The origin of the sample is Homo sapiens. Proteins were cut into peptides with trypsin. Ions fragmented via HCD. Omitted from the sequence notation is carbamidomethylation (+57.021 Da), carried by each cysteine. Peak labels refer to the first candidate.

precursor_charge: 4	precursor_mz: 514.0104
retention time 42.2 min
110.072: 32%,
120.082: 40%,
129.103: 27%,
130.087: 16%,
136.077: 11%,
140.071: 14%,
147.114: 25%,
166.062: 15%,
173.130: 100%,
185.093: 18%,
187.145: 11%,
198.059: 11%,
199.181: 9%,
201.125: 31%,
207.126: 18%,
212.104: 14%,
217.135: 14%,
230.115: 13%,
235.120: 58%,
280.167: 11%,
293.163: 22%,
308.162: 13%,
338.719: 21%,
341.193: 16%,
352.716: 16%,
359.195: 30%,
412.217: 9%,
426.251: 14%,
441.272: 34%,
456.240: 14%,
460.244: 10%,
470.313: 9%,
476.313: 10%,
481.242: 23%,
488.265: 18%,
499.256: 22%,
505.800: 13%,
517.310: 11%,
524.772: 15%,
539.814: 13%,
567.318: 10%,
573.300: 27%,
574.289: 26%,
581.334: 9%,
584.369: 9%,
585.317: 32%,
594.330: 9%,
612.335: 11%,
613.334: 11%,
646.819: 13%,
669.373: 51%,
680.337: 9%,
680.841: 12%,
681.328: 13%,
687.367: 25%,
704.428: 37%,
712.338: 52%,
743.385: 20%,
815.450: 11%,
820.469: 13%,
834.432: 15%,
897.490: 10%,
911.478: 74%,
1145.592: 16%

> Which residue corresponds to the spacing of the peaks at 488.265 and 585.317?
Here the gap is 97.052, a match for proline (P) with its residue mass of 97.053.

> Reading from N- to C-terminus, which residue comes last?
Lysine, written K.

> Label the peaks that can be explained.
147.114 [y(1)+], 341.193 [y(3)+], 488.265 [y(4)+], 585.317 [y(5)+], 293.163 [y(5)++], 743.385 [y(7)+], 911.478 [y(9)+], 456.240 [y(9)++], 524.772 [y(10)++], 1145.592 [y(11)+], 573.300 [y(11)++], 646.819 [y(12)++], 712.338 [y(13)++], 230.115 [b(2)+], 129.103 [y(1)-H2O+], 130.087 [y(1)-NH3+], 680.337 [y(13)-CH4SO++], 212.104 [b(2)-H2O+], 412.217 [b(4)-H2O+], 499.256 [b(5)-H2O+], 612.335 [b(6)-H2O+], 110.072 [imm(H)], 120.082 [imm(F)], 680.841 [y(13)-CH4SO++ isotope]

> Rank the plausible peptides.
QTLSSIMM[+15.9949]PHPASAPFGHK
Confidence: 95%
Likely interfering peptide: SLLRPHFLNTPDK (3+, m/z 513.29): 201.125 [b(2)+], 359.195 [y(3)+], 460.244 [y(4)+], 470.313 [b(4)+], 574.289 [y(5)+], 687.367 [y(6)+], 704.428 [b(6)+]